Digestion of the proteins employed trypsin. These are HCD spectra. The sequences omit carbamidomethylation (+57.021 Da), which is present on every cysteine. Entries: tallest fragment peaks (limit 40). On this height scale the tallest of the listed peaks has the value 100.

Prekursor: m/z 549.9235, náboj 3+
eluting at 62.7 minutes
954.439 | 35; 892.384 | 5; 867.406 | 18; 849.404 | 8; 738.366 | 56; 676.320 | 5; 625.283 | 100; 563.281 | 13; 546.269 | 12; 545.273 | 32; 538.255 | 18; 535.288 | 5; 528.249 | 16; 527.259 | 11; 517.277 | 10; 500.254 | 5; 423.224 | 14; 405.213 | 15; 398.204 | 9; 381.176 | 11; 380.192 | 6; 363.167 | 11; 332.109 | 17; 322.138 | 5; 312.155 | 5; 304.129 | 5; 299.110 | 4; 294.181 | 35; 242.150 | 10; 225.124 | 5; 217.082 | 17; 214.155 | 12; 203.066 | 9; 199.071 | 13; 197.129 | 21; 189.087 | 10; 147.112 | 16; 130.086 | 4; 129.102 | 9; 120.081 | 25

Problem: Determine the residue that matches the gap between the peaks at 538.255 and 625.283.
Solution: Between the peaks lies a gap of 87.028, matching serine (S), for which the residue mass is 87.032.

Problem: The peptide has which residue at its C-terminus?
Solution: K, that is, lysine.

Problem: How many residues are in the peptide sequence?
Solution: The peptide has 14 residues.

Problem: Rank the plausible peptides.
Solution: QISSFMSEISDEFK (confidence 99%)

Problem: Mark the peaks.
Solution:
m/z 120.081: imm F
m/z 129.102: y1-H2O
m/z 130.086: y1-NH3
m/z 147.112: y1
m/z 189.087: internal SE-CO
m/z 199.071: internal SE-H2O
m/z 203.066: internal SD
m/z 214.155: a2
m/z 217.082: internal SE
m/z 225.124: b2-NH3
m/z 242.150: b2
m/z 294.181: y2
m/z 304.129: internal SSF-H2O
m/z 312.155: b3-NH3
m/z 322.138: internal SSF
m/z 332.109: internal SDE
m/z 398.204: b4-H2O
m/z 405.213: y3-H2O
m/z 423.224: y3
m/z 535.288: a5
m/z 538.255: y4
m/z 545.273: b5-H2O
m/z 563.281: b5
m/z 625.283: y5
m/z 738.366: y6
m/z 849.404: y7-H2O
m/z 867.406: y7
m/z 892.384: b8-H2O
m/z 954.439: y8

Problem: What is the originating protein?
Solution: Coatomer subunit gamma-1 (COPG1, Q9Y678), residues 363 to 376.

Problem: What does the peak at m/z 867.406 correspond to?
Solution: The peak at m/z 867.406 belongs to y7, i.e. the last 7 residues (EISDEFK), charge 1+.

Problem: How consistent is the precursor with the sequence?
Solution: The expected m/z is 549.9239, making the error -0.7 ppm.